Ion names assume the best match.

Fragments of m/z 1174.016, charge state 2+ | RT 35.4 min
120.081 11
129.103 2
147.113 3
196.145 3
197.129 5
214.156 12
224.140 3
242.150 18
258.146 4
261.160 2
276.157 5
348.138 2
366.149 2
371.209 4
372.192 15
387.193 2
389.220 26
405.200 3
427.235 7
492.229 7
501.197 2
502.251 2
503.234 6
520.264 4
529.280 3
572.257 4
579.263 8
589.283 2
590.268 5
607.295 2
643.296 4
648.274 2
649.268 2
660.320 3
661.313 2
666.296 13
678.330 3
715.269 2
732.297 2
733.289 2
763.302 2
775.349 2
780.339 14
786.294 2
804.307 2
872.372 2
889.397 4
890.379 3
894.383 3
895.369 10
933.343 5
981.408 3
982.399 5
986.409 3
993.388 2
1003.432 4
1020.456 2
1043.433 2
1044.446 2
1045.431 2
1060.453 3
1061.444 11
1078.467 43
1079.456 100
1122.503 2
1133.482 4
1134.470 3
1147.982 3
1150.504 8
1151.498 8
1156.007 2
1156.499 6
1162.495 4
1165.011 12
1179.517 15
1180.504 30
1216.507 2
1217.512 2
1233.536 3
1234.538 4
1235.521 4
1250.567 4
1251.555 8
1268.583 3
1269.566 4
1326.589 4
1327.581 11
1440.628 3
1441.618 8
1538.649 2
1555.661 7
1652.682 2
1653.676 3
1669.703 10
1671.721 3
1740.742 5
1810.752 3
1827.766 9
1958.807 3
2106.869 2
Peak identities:
ion	m/z
Imm-F	120.081
y1-H2O	129.103
y1	147.113
a2	214.156
b2-H2O	224.140
b2	242.150
y2-H2O	258.146
int. LF	261.160
y2	276.157
int. FMS-H2O	348.138
int. FMS	366.149
b3-H2O	371.209
b3-NH3	372.192
y3-H2O	387.193
b3	389.220
y3	405.200
y4	492.229
int. PSN(deam)NS	501.197
b4-H2O	502.251
b4-NH3	503.234
b4	520.264
y5	579.263
b5-H2O	589.283
b5-NH3	590.268
b5	607.295
y6-NH3	649.268
b6-H2O	660.320
b6-NH3	661.313
y6	666.296
b6	678.330
y7-NH3	763.302
b7-NH3	775.349
y7	780.339
b8-NH3	889.397
y8	895.369
y9	982.399
b9-NH3	1003.432
b9	1020.456
y19-H2O 2+	1044.446
y10-H2O	1061.444
y10	1079.456
b10-NH3	1150.504
b10-NH3 iso1	1151.498
y11-H2O	1162.495
prec-H2O 2+	1165.011
y11	1180.504
b11-H2O	1250.567
b11-NH3	1251.555
b11	1268.583
y12	1327.581
y13	1441.618
y14-NH3	1538.649
y14	1555.661
y15-NH3	1652.682
y15-NH3 iso1	1653.676
y15	1669.703
y16	1740.742
y17-NH3	1810.752
y17	1827.766
y18	1958.807
First choice: QLFMSANNNFTPSN(deam)NSSSEEK
Certainty: very likely
Could also be: none close
Molecular formula: C97H147N27O39S
Calculated mass: 2346.0070 Da
Explained intensity: 73%
Cleavages seen: 19 of 20
From protein: Cell growth regulator with RING finger domain protein 1 (CGRRF1, Q99675)
Residues: 227-247

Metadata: Material from Homo sapiens was analysed. Digestion was done with trypsin. Fragmentation | HCD.